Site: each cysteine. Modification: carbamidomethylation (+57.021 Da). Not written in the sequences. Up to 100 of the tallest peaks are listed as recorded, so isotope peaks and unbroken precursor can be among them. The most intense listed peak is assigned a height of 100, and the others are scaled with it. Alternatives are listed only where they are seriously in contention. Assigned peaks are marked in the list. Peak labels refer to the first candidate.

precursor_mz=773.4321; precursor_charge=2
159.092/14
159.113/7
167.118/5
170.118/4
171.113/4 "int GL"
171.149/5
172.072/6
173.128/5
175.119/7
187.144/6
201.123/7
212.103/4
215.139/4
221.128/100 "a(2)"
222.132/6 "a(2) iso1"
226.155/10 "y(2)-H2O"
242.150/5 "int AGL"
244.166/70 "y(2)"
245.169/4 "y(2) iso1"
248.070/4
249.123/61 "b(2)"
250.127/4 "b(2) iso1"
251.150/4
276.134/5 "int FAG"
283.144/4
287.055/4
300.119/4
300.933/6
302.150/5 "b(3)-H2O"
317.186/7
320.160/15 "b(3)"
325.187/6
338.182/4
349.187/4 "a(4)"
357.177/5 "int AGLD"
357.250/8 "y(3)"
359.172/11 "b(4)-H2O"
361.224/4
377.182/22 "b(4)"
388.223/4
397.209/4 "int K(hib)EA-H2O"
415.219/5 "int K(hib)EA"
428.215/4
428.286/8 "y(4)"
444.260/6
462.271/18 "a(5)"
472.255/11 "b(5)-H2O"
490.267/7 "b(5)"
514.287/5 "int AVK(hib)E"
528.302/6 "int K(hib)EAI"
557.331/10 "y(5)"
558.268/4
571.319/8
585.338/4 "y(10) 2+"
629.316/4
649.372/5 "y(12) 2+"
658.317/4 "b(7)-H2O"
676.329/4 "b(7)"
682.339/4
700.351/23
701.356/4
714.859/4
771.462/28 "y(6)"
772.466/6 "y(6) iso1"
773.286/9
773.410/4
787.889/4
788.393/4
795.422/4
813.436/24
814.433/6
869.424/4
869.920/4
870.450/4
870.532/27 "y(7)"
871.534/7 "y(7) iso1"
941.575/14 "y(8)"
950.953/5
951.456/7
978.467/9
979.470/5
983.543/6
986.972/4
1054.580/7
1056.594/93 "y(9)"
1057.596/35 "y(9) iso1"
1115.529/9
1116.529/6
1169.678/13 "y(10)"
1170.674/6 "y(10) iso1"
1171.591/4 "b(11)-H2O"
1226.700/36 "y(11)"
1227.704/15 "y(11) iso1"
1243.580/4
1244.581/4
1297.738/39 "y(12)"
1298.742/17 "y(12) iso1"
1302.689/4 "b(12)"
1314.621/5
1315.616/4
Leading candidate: TFAGLDAVK(hib)EAIPK
ID confidence: 0.90
Molecular formula: C71H116N16O22; Matched intensity: 71%; Bonds covered: 11 of 13

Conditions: Experimental condition: organism: Botrytis cinerea; strain: B05.10; material: mycelium; genotype: wild type; medium: YEPD; extract: anti-lactyllysine enriched tryptic peptides. The digestion used trypsin. The peptide ions were fragmented by HCD; the mass spectrometer was Q Exactive HF.